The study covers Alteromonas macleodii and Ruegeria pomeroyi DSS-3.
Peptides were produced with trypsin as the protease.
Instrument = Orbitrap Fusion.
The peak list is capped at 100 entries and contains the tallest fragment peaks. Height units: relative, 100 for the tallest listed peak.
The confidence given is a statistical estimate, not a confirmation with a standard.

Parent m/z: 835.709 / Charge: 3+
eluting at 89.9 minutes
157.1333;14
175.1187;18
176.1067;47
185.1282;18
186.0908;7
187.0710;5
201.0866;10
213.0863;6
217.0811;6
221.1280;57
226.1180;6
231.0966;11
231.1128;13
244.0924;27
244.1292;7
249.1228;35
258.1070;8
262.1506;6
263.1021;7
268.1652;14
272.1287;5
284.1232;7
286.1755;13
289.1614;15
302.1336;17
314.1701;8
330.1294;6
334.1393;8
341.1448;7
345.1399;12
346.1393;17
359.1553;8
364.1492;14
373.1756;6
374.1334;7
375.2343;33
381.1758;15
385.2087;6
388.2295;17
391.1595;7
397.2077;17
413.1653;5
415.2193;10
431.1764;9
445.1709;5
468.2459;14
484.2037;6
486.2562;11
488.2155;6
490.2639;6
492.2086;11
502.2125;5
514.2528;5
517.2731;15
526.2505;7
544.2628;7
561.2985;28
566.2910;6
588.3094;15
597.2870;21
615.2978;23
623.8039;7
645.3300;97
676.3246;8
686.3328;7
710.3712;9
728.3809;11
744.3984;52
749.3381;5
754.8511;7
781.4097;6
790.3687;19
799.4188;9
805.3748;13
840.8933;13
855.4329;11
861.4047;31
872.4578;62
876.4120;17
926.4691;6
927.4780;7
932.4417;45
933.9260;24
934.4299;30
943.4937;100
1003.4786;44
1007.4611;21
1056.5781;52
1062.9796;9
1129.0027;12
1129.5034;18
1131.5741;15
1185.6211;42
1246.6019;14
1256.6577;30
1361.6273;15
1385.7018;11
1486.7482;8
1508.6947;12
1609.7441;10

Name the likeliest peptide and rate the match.
  FTDQFDAATFDDKAAANDADLSR, probability 99%

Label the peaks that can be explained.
{"175.12": "y1", "221.13": "a2", "226.12": "int. AAT-H2O", "231.11": "b2-H2O", "244.13": "int. AAT", "249.12": "b2", "258.11": "int. DAA", "262.15": "y2", "334.14": "int. FDA", "345.14": "int. TDQ", "346.14": "b3-H2O", "359.16": "int. DDK", "364.15": "b3", "375.23": "y3", "391.16": "int. DQF", "490.26": "y4", "492.21": "b4", "561.30": "y5", "566.29": "y11^2+", "623.80": "y12^2+", "676.32": "y6", "754.85": "y14^2+", "790.37": "y7", "805.37": "y15^2+", "840.89": "y16^2+", "861.40": "y8", "876.41": "y17^2+", "932.44": "y9", "933.93": "y18^2+", "934.43": "y18^2+ isotope", "1003.48": "y10", "1007.46": "y19^2+", "1062.98": "y20-NH3^2+", "1129.00": "y21^2+", "1129.50": "y21^2+ isotope", "1131.57": "y11", "1246.60": "y12", "1361.63": "y13", "1508.69": "y14", "1609.74": "y15"}
Another precursor seems to contribute: ALTEAELAQVGAEVNR (2+), giving b2 185.13, b3 286.18, y2 289.16, y3 388.23, b4 415.22, b5 486.26, y4 517.27, y5 588.31, b6 615.30, y6 645.33, b7 728.38, y7 744.40, b8 799.42, y8 872.46, b9 927.48, y9 943.49, y10 1056.58, y11 1185.62, y12 1256.66, y13 1385.70, y14 1486.75